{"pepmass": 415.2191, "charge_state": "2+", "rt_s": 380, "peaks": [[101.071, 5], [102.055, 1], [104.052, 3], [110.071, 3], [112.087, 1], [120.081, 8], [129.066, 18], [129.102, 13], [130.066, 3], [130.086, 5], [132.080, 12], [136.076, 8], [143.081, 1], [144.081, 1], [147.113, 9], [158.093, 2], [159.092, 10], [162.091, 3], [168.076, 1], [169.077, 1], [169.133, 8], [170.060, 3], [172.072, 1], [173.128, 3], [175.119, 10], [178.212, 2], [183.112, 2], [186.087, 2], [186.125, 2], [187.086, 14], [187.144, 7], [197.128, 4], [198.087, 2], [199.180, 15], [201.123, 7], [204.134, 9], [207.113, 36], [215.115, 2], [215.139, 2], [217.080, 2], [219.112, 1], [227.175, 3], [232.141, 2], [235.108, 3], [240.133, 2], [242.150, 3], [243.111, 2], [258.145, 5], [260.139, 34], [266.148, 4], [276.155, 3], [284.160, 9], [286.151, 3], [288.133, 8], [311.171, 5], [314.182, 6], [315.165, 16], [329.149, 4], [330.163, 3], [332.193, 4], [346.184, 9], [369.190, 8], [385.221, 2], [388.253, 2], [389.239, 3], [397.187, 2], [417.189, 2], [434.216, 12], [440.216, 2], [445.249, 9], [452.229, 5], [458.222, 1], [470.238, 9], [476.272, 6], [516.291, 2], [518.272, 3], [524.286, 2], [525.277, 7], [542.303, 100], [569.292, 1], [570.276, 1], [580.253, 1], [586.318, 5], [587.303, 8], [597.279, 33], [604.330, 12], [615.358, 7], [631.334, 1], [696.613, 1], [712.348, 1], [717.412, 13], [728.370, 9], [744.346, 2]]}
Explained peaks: 175.119 -> y1, 232.141 -> y2, 346.184 -> y3, 445.249 -> y4, 542.303 -> y5, 728.370 -> y6, 288.133 -> b2, 158.093 -> y1-NH3, 215.115 -> y2-NH3, 525.277 -> y5-NH3, 260.139 -> a2, 311.171 -> int PVN, 112.087 -> imm(R-NH3), 159.092 -> imm(W)
Putative peptide: TWPVNGR (99%)
Chemical formula: C37H56N12O10
Monoisotopic mass: 828.4242 Da
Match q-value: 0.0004
Observed mass: 828.424 Da

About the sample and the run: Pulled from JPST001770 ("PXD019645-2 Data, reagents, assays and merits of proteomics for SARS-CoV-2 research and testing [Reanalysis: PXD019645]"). The proteins were cleaved with trypsin. Instrument of acquisition: Orbitrap Fusion Lumos.